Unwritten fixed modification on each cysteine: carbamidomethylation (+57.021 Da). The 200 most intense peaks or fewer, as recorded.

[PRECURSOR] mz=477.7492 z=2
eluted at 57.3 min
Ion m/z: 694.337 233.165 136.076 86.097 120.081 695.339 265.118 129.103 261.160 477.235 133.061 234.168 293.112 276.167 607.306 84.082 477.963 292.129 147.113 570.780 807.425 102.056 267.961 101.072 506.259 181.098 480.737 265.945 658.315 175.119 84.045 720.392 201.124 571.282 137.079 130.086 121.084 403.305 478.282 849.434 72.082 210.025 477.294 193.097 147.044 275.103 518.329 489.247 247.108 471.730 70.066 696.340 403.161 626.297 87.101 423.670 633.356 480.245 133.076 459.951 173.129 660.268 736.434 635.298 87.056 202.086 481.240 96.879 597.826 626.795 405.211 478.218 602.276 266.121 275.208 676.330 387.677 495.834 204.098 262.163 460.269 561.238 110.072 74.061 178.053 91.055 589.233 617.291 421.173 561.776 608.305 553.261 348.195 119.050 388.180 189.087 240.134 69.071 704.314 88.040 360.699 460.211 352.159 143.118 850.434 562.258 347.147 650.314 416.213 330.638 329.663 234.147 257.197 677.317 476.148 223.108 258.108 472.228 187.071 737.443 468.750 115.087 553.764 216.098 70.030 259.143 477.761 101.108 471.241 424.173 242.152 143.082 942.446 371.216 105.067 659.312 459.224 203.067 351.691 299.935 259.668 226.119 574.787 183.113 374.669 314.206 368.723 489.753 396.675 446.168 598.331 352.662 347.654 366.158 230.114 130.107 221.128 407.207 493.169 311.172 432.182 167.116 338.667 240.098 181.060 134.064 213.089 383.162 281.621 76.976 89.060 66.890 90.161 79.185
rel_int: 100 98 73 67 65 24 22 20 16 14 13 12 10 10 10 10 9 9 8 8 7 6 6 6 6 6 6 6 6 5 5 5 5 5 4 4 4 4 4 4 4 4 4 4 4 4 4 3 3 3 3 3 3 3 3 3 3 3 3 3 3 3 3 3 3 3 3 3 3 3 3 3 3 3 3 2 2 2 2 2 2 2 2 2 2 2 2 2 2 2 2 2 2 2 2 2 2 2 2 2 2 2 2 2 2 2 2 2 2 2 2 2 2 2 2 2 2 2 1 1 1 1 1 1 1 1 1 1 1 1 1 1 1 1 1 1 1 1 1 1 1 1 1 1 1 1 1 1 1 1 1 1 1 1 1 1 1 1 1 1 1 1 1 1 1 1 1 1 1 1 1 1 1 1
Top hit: FISTTETR, 0.99
Chemical formula: C41H67N11O15 | Bonds covered: 7 of 7 | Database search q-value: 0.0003 | From protein: Protein SSD1 (SSD1, P24276) | Residues: 1200-1207 | Observed mass: 953.484 Da | Order not fixed by the main ion series: none
Ions assigned:
y1: 175.12
y2: 276.17
y3: 405.21
y4: 506.26
y5: 607.31
y6: 694.34
y7: 807.43
b2: 261.16
b3: 348.20
y2-NH3: 259.14
y6-H2O: 676.33
y6-NH3: 677.32
y6-H2O++: 338.67
a2: 233.17
internal-IS-CO: 173.13
internal-IS-H2O: 183.11
internal-ST: 189.09
internal-IS: 201.12
Imm-T: 74.06
Imm-E-H2O: 84.05
Imm-L/I: 86.10
Imm-E: 102.06
Imm-F: 120.08
Imm-L/I isotope: 87.10
Imm-F isotope: 121.08
a2 isotope: 234.17
b2 isotope: 262.16
y5 isotope: 608.31
y6 isotope: 695.34
y6 2nd isotope: 696.34

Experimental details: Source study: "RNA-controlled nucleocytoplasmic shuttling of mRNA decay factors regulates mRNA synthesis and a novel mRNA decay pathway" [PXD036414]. Species sampled: Saccharomyces cerevisiae. Sample conditions: treatment: anti-FLAG pull-down (bait Xrn1-FLAG); extract: SDS-PAGE in-gel tryptic digest. Digestion: trypsin. The mass spectrometer used was Q Exactive, with HCD as the fragmentation method.